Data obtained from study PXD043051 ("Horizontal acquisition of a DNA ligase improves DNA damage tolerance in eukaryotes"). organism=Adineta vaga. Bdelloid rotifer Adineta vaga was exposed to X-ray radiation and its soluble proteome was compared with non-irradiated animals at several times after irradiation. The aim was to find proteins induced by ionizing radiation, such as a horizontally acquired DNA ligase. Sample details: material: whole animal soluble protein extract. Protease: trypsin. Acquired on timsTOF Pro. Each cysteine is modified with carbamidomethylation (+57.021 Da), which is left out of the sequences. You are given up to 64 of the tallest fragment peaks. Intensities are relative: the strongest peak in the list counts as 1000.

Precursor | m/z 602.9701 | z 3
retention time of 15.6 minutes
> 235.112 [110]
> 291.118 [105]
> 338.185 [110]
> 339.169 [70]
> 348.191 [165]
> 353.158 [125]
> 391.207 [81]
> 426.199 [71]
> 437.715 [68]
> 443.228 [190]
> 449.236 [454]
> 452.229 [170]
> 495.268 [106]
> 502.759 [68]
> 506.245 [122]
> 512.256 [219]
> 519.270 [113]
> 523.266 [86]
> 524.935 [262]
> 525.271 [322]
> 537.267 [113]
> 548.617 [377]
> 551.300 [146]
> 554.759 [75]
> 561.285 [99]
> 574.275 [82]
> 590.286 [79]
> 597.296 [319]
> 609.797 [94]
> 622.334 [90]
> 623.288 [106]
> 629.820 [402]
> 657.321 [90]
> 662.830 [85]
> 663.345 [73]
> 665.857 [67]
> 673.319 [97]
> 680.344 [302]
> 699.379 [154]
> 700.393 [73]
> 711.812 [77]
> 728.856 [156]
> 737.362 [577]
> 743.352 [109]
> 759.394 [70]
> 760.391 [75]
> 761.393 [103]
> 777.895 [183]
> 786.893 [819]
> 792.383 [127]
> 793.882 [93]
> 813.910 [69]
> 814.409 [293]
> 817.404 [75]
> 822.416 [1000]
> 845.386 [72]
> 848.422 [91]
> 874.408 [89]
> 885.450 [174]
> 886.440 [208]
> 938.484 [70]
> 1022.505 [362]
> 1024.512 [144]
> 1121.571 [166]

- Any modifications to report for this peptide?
  No reportable modification.

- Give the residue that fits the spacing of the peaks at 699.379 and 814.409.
  With a residue mass of 115.027, aspartate (D) matches the gap of 115.030.

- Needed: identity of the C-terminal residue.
  It is lysine (K).

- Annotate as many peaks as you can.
  348.191 = y4, 449.236 = y5, 699.379 = y7, 814.409 = y8, 885.450 = y9, 443.228 = y9++, 1022.505 = y10, 1121.571 = y11, 561.285 = y11++, 629.820 = y12++, 680.344 = y13++, 737.362 = y14++, 786.893 = y15++, 524.935 = y15+++, 822.416 = y16++, 548.617 = y16+++, 235.112 = b2, 554.759 = b10++, 623.288 = b11++, 502.759 = y10-H2O++, 728.856 = y14-NH3++, 777.895 = y15-H2O++, 813.910 = y16-NH3++, 793.882 = b15-NH3++, 597.296 = precursor-NH3+++, 338.185 = int THV, 353.158 = int NTH, 452.229 = int VNTH, 525.271 = y15+++ iso1

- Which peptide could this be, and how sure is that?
  YAVNTHVHADHITGSGK
Match confidence: confident, 99%